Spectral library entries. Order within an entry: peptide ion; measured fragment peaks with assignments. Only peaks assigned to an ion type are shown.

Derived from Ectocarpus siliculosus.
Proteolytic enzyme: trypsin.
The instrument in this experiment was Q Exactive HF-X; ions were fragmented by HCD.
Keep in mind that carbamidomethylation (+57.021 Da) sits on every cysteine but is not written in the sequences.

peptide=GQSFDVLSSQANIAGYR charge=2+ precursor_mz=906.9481
129.0662 50 internal AG
136.0758 197 immonium Y
158.0933 42 a(2)
169.0609 121 b(2)-NH3
175.1192 232 y(1)
183.1135 43 internal LS-H2O
185.1296 54 internal IA
186.0875 348 b(2)
201.1229 66 internal LS
207.1128 153 internal SF-CO
215.1023 64 internal DV
235.1071 84 internal SF
255.1087 147 b(3)-H2O
256.0945 42 b(3)-NH3
273.1190 196 b(3)
332.1263 44 internal SFD-H2O
338.1843 47 y(2)
350.1349 251 internal SFD
362.1704 58 internal FDV
395.2044 181 y(3)
402.1758 62 b(4)-H2O
449.2041 135 internal SFDV
466.2410 281 y(4)
517.1987 88 b(5)-H2O
535.2199 52 b(5)
579.3298 73 y(5)
616.2722 71 b(6)-H2O
617.2649 47 b(6)-NH3
634.2853 76 b(6)
693.3704 140 y(6)
747.3724 68 b(7)
764.4069 205 y(7)
875.4433 49 y(8)-NH3
892.4648 163 y(8)
979.4955 412 y(9)
1049.5123 78 y(10)-NH3
1066.5280 999 y(10)
1162.5903 66 y(11)-NH3
1179.6119 757 y(11)
1278.6823 202 y(12)
1393.7075 246 y(13)
1540.7903 68 y(14)
1627.7977 75 y(15)
Estimated confidence: confident

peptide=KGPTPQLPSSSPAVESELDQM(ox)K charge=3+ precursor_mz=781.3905
169.0971 354 b(2)-NH3
185.0919 118 internal PS
199.0717 40 internal ES-H2O
201.1234 82 internal VE-CO
217.0822 42 internal ES
226.1187 130 internal PQ
229.1184 128 internal VE
254.1134 100 internal PSS-H2O
256.1287 100 internal GPT
268.1657 165 internal PAV
272.1246 40 internal PSS
294.1481 168 y(2)
339.2026 148 internal PQL
358.2080 39 y(3)-CH4SO
359.1557 60 internal PSSS
361.7144 42 b(7)(2+)
366.2143 92 b(4)-H2O
384.2230 126 b(4)
397.2079 162 internal PAVE
404.1963 103 y(3)-H2O
405.1803 116 y(3)-NH3
410.2385 63 b(8)(2+)
422.2064 167 y(3)
453.7534 56 b(9)(2+)
473.2362 116 y(4)-CH4SO
484.2423 49 internal PAVES
488.2652 44 b(10)-H2O(2+)
531.7818 172 b(11)-H2O(2+)
537.2323 363 y(4)
540.7896 51 b(11)(2+)
580.3088 91 b(12)-H2O(2+)
586.3195 125 y(5)-CH4SO
589.3151 82 b(12)(2+)
599.7993 101 y(11)-CH4SO(2+)
609.3348 195 b(6)
615.8275 77 b(13)-H2O(2+)
622.7945 47 y(11)-H2O(2+)
624.8301 212 b(13)(2+)
631.7993 419 y(11)(2+)
650.3158 343 y(5)
674.3738 85 b(14)(2+)
704.4050 40 b(7)-H2O
715.3604 110 y(6)-CH4SO
722.4187 964 b(7)
738.8854 47 b(15)(2+)
739.3895 70 b(15)(2+) isotope
761.3502 46 y(6)-H2O
779.3595 221 y(6)
802.3930 288 y(7)-CH4SO
848.3833 53 y(7)-H2O
849.3591 43 y(7)-NH3
866.3914 729 y(7)
888.4921 54 b(9)-H2O
906.4991 181 b(9)
931.4351 282 y(17)(2+)
952.4651 39 b(19)-NH3(2+)
975.5261 143 b(10)-H2O
977.4157 160 y(8)-H2O
993.5365 215 b(10)
995.4314 709 y(8)
1030.5038 165 y(19)(2+)
1052.5740 93 a(11)
1062.5562 381 b(11)-H2O
1080.5675 999 b(11)
1094.5007 375 y(9)
1101.5424 100 y(10)-CH4SO
1165.5405 195 y(10)
1198.5962 174 y(11)-CH4SO
1248.6588 373 b(13)
1262.5907 315 y(11)
1347.7328 95 b(14)
Estimated confidence: confident

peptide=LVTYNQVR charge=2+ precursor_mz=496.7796
72.0815 394 immonium V
74.0607 93 immonium T
84.0450 76 immonium Q-NH3
86.0970 999 immonium L/I
87.0556 48 immonium N
101.0713 91 immonium Q
112.0869 49 immonium R-NH3
136.0758 339 immonium Y
158.0921 49 y(1)-NH3
175.1192 369 y(1)
185.1650 811 a(2)
213.1600 248 b(2)
274.1876 47 y(2)
314.2072 27 b(3)
487.7765 64 precursor-H2O(2+)
516.2889 170 y(4)
679.3524 151 y(5)
780.4001 595 y(6)
879.4653 46 y(7)
Estimated confidence: confident

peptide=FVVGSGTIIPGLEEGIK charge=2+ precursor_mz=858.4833
120.0809 312 immonium F
127.0867 22 internal PG-CO
129.1025 80 y(1)-H2O
130.0868 33 y(1)-NH3
143.1181 48 internal GL-CO
147.1128 60 y(1)
155.0817 47 internal PG
157.0973 29 internal VG
171.1127 36 internal GL
183.1496 33 internal IP-CO
197.1288 22 internal TI-H2O
211.1439 32 internal IP
215.1396 28 internal TI
219.1492 474 a(2)
226.1188 35 internal VGS-H2O
244.1299 30 internal VGS
247.1439 535 b(2)
317.2185 34 y(3)
346.2144 46 b(3)
397.2101 41 internal PGLE
446.2609 70 y(4)
526.2481 56 internal PGLEE
575.3045 60 y(5)
583.2710 35 internal PGLEEG
630.3241 65 b(7)-H2O
743.4123 55 b(8)-H2O
745.4088 52 y(7)
761.4152 30 b(8)
824.4525 32 y(8)-H2O
842.4609 999 y(8)
955.5450 291 y(9)
1028.5767 31 b(11)
1068.6294 97 y(10)
1169.6842 52 y(11)
1226.7025 125 y(12)
1313.7323 71 y(13)
1352.7300 28 y(14)-H2O
1370.7512 175 y(14)
1469.8209 72 y(15)
Estimated confidence: confident

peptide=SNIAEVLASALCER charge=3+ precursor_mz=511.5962
131.0815 174 internal AS-CO
141.0660 42 internal AS-H2O
157.1336 161 internal IA-CO
158.0920 39 y(1)-NH3
159.0767 155 internal AS
173.0916 78 internal AE-CO
174.0874 72 a(2)
175.1190 337 y(1)
185.0554 119 b(2)-NH3
185.1284 170 internal IA
185.1650 125 internal VL-CO
201.0867 259 internal AE
201.1221 93 internal EV-CO
202.0823 787 b(2)
213.1594 65 internal VL
229.1172 75 internal EV
254.1489 66 internal LAS-H2O
272.1605 52 internal LAS
287.1355 40 y(2)-NH3
287.1719 50 a(3)
289.1413 124 y(4)(2+)
290.0807 38 internal CE
300.1547 233 internal AEV
304.1612 126 y(2)
314.1717 127 internal IAE
315.1655 259 b(3)
386.1998 103 b(4)
447.1647 113 y(3)-NH3
464.1916 711 y(3)
487.2502 38 a(5)
497.2348 55 b(5)-H2O
498.2202 112 b(5)-NH3
515.2446 263 b(5)
577.2754 852 y(4)
586.3146 66 a(6)
596.3072 79 b(6)-H2O
597.2880 155 b(6)-NH3
614.3141 336 b(6)
648.3118 520 y(5)
710.3660 48 b(7)-NH3
717.3335 52 y(6)-H2O
727.3998 89 b(7)
735.3438 999 y(6)
788.3725 157 y(7)-H2O
806.3815 725 y(7)
901.4562 76 y(8)-H2O
919.4643 157 y(8)
1018.5294 37 y(9)
Estimated confidence: confident

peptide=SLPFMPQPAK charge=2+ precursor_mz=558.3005
84.0815 137 immonium K-NH3
86.0971 999 immonium L/I
120.0811 171 immonium F
129.1026 163 y(1)-H2O
130.0863 57 y(1)-NH3
147.1129 168 y(1)
173.1288 451 a(2)
183.1134 161 b(2)-H2O
201.1236 447 b(2)
315.2032 247 y(3)
376.1714 72 internal PFM
458.2414 352 y(8)(2+)
540.3157 287 y(5)
601.2769 54 internal PFMPQ
671.3533 202 y(6)
818.4232 127 y(7)
915.4774 155 y(8)
Estimated confidence: confident